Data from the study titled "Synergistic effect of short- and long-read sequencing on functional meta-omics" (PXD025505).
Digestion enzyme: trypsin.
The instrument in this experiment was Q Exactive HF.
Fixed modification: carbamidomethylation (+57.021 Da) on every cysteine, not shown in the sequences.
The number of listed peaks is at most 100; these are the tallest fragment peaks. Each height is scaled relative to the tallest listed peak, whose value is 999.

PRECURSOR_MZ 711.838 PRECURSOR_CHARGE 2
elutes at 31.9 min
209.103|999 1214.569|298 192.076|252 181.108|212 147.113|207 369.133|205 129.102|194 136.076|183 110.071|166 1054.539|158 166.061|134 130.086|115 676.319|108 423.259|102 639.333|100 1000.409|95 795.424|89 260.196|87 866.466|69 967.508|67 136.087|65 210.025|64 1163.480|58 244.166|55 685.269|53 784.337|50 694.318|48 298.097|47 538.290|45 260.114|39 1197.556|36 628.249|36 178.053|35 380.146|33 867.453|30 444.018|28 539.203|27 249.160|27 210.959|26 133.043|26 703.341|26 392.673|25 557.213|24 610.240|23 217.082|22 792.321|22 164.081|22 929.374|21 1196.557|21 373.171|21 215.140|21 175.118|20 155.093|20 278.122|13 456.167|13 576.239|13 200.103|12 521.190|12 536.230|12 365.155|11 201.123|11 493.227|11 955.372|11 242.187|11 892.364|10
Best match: AHCSTAGVTDYIK
Posterior probability: 99%
Monoisotopic mass: 1421.6609 Da
Bond coverage: 12 of 12
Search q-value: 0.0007
Measured neutral mass: 1421.661 Da
Explained peaks: 110.071 (imm. H), 129.102 (y1-H2O+), 130.086 (y1-NH3+), 133.043 (imm. C(cam)), 136.076 (imm. Y), 147.113 (y1+), 181.108 (a2+), 201.123 (internal VT), 209.103 (b2+), 217.082 (internal TD), 242.187 (y2-H2O+), 260.196 (y2+), 298.097 (internal HC), 369.133 (b3+), 373.171 (internal GVTD), 380.146 (internal TDY), 392.673 (b8++), 423.259 (y3+), 456.167 (b4+), 493.227 (internal TDYI), 538.290 (y4+), 539.203 (b5-H2O+), 557.213 (b5+), 610.240 (b6-H2O+), 628.249 (b6+), 639.333 (y5+), 676.319 (y12++), 685.269 (b7+), 784.337 (b8+), 795.424 (y7+), 866.466 (y8+), 967.508 (y9+), 1000.409 (b10+), 1054.539 (y10+), 1163.480 (b11+), 1196.557 (y11-H2O+), 1214.569 (y11+)